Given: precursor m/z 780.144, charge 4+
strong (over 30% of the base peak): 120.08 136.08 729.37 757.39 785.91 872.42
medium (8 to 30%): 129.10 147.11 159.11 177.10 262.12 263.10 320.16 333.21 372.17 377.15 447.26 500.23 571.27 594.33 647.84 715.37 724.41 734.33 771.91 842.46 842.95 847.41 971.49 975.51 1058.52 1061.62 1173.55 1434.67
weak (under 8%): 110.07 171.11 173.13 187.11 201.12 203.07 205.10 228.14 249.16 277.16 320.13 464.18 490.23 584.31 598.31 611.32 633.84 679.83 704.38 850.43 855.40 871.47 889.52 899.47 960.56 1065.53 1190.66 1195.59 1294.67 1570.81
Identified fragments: immonium H at 110.07; immonium F at 120.08; y1-H2O at 129.10; immonium Y at 136.08; y1 at 147.11; int. SV-CO at 159.11; int. IG at 171.11; int. GF-CO at 177.10; int. SV at 187.11; int. DS at 203.07; int. GF at 205.10; int. IGG at 228.14; int. YL-CO at 249.16; int. FN at 262.12; int. FD at 263.10; int. YL at 277.16; int. GFD at 320.13; int. GYV at 320.16; y3 at 333.21; b3 at 372.17; int. GGFD at 377.15; y4 at 447.26; b5 at 500.23; b6 at 571.27; y5 at 594.33; b11²⁺ at 598.31; b12²⁺ at 647.84; b13²⁺ at 729.37; b7 at 734.33; y6 at 757.39; b14²⁺ at 785.91; b15²⁺ at 842.46; b8 at 847.41; y7-NH3 at 855.40; y7 at 872.42; b17²⁺ at 899.47; y8 at 971.49; b9 at 975.51; y9 at 1058.52; b20-NH3²⁺ at 1065.53; y10 at 1173.55; b11 at 1195.59; b12 at 1294.67; y13 at 1434.67; b14 at 1570.81
Rank 1: AYHGAAYLKGYVYIIGGFDSVDYFNSVK (very high, 99%)
Elemental formula: C149H209N33O41; Theoretical neutral mass: 3116.5284 Da; Intensity explained: 83%; Bond coverage: 21 of 27; Taxon: Homo sapiens; Neutral mass: 3116.547 Da

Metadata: Origin (species): Homo sapiens. Cleaved with trypsin. Tandem mass spectra were obtained by HCD.